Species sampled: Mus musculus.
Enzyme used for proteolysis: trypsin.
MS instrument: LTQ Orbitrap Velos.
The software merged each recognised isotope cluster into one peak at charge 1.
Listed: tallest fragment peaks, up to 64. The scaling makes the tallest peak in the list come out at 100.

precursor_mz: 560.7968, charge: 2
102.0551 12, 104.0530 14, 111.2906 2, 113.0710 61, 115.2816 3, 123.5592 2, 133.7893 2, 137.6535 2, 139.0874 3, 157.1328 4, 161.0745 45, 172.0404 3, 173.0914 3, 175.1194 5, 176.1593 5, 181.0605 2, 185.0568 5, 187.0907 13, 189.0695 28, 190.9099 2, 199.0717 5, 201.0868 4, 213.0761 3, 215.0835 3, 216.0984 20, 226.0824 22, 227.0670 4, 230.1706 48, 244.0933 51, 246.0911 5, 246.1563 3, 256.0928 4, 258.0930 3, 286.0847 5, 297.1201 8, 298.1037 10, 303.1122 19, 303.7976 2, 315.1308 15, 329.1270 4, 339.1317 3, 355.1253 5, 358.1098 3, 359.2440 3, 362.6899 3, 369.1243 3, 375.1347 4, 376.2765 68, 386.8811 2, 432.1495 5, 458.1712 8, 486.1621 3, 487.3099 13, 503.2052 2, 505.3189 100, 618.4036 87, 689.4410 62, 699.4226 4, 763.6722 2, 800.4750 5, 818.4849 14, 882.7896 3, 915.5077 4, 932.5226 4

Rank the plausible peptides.
GMNEALEK[TMT6plex]
Reliability: 99%

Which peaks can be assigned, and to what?
y2 505.3189; y3 618.4036; y1 376.2765; y4 689.4410; int NE 244.0933; intact tag 230.1706; a2 161.0745; b2 189.0695; int NE-18 226.0824; int NE-28 216.0984; b3 303.1122; int NEA 315.1308; y5 818.4849; Imm-M 104.0530; y2-18 487.3099; Imm-E 102.0551; int NEA-18 297.1201; int MN 246.0911; y5-18 800.4750; b3-17 286.0847; int EA 201.0868; y6 932.5226; int MNE 375.1347; y6-17 915.5077; b5-17 486.1621; int EA-28 173.0914

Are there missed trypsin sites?
None present.

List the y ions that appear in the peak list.
y1, y2, y3, y4, y5 and y6.

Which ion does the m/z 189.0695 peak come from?
The signal at m/z 189.0695 corresponds to b2, namely the first 2 residues (GM), charge 1+.